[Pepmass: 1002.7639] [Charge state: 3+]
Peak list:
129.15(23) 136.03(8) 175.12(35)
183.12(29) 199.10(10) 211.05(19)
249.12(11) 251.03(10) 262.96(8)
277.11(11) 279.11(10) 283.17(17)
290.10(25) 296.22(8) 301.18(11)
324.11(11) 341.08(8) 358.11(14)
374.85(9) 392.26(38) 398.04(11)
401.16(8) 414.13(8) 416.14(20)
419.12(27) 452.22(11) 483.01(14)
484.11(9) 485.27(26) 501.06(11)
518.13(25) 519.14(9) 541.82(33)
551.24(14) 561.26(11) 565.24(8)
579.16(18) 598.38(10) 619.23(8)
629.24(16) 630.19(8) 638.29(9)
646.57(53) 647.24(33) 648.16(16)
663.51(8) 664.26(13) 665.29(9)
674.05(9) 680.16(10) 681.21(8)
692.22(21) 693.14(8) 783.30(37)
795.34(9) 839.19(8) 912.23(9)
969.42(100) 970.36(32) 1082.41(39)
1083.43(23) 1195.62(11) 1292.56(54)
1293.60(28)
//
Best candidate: DGKDYIFEVMDCS[Phospho]MPLIGEHQVEDR
How sure: 0.99
Other candidates: nothing close
Calculated mass: 3005.2646 Da | Backbone bonds with an ion: 14 of 24 | From protein: Synapsin-2 (Syn2, Q63537) | Taxon: Rattus norvegicus | Neutral mass: 3005.270 Da | Order taken from the database: D1-K3, F7-D11, C12-M14, G18-E19, H20-Q21
Peak identities:
- 136.03: imm Y
- 175.12: y1
- 283.17: b3-H2O
- 290.10: y2
- 301.18: b3
- 392.26: y6^2
- 398.04: b4-H2O
- 401.16: y3-H2O
- 416.14: b4
- 419.12: y3
- 518.13: y4
- 519.14: y4 13C
- 541.82: y9^2
- 565.24: y14^3
- 579.16: b5
- 598.38: y10^2
- 629.24: y5-NH3
- 630.19: y5-NH3 13C
- 647.24: y16^3 or y11^2
- 664.26: a6
- 692.22: b6
- 693.14: b6 13C
- 783.30: y6
- 912.23: y7 or b24-H3PO4^3
- 969.42: y8
- 1082.41: y9
- 1083.43: y9 13C
- 1195.62: y10
- 1292.56: y11
- 1293.60: y11 13C

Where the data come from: The sample is from Rattus norvegicus. Experimental condition: strain: Sprague Dawley; material: ventral tegmental area tissue; extract: RIPA lysate, SDS-PAGE in-gel trypsin digest. Instrument used: Orbitrap Fusion Lumos. Expect fragment mass errors of up to 0.5 m/z.